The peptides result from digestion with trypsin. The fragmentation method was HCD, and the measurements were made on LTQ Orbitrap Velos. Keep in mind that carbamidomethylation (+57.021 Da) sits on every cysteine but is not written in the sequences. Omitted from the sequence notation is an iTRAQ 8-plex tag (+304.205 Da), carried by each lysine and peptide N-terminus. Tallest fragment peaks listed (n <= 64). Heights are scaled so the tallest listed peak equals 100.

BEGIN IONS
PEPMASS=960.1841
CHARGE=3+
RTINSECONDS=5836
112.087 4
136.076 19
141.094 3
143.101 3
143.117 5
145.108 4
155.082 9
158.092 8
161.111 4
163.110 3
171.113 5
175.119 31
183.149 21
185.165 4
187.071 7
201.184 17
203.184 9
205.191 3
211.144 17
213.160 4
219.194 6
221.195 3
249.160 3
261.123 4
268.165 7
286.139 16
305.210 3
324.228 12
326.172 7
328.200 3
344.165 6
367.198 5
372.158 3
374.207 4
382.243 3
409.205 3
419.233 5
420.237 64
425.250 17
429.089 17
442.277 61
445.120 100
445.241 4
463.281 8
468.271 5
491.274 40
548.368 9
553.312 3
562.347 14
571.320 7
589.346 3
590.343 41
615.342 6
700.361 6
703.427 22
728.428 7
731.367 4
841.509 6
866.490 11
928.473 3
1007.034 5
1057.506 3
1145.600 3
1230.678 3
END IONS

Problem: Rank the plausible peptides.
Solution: DAVIYPILVEFTREVEEEPGLR
Probability correct: 0.99

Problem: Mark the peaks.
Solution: immonium R-17 112.087; immonium Y 136.076; internal-AV-28 143.117; internal-PG 155.082; y1-17 158.092; internal-AV 171.113; y1 175.119; internal-PI-28 183.149; internal-VI-28 185.165; internal-PI 211.144; internal-VI 213.160; internal-YP 261.123; internal-PGL 268.165; intact tag 305.210; internal-PIL 324.228; y3-17 328.200; internal-IYP 374.207; b1 420.237; y4-17 425.250; y4 442.277; a2 463.281; b2 491.274; y5-18 553.312; a3 562.347; y5 571.320; b3 590.343; y6 700.361; b4 703.427; y12(2+) 731.367; b5 866.490; y8 928.473; y17(2+) 1007.034; y9 1057.506

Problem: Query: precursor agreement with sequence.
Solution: Theory gives m/z 960.1883; the error is then -4.4 ppm.

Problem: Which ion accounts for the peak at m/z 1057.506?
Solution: m/z 1057.506, ion y9, the last 9 residues (EVEEEPGLR), charge 1+.

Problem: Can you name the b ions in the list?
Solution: b1, b2, b3, b4 and b5.